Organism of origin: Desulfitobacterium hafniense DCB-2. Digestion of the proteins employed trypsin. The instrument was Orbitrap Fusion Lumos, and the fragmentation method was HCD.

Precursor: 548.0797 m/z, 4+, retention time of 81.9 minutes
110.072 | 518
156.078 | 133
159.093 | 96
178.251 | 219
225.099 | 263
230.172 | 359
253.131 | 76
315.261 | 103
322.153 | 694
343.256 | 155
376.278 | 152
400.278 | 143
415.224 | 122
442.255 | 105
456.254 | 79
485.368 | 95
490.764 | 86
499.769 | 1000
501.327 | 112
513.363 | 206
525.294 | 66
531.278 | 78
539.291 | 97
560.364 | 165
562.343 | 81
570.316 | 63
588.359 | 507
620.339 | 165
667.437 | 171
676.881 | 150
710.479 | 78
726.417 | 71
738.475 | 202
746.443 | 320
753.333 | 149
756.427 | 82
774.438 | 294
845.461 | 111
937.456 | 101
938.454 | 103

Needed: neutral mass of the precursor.
2188.290 Da [(m/z − 1.00728) × 4].

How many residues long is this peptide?
17 residues long.

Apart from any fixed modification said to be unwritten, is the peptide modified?
Yes, the peptide bears a TMT 6/10/11-plex tag on the N-terminus and a TMT 6/10/11-plex tag on K17.

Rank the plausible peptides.
1. [TMT6plex]-IGLPGAVLTHRPADGEK[TMT6plex] 99%

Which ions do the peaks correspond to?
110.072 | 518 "H immonium"
156.078 | 133 "unknown"
159.093 | 96 "unknown"
178.251 | 219 "unknown"
225.099 | 263 "unknown"
230.172 | 359 "intact tag"
253.131 | 76 "unknown"
315.261 | 103 "a1+"
322.153 | 694 "unknown"
343.256 | 155 "b1+"
376.278 | 152 "y1+"
400.278 | 143 "b2+"
415.224 | 122 "unknown"
442.255 | 105 "unknown"
456.254 | 79 "unknown"
485.368 | 95 "a3+"
490.764 | 86 "unknown"
499.769 | 1000 "unknown"
501.327 | 112 "unknown"
513.363 | 206 "b3+"
525.294 | 66 "unknown"
531.278 | 78 "unknown"
539.291 | 97 "unknown"
560.364 | 165 "unknown"
562.343 | 81 "y3+"
570.316 | 63 "unknown"
588.359 | 507 "unknown"
620.339 | 165 "y9++"
667.437 | 171 "b5+"
676.881 | 150 "y10++"
710.479 | 78 "a6+"
726.417 | 71 "y11++"
738.475 | 202 "b6+"
746.443 | 320 "unknown"
753.333 | 149 "unknown"
756.427 | 82 "unknown"
774.438 | 294 "unknown"
845.461 | 111 "y6+"
937.456 | 101 "unknown"
938.454 | 103 "unknown"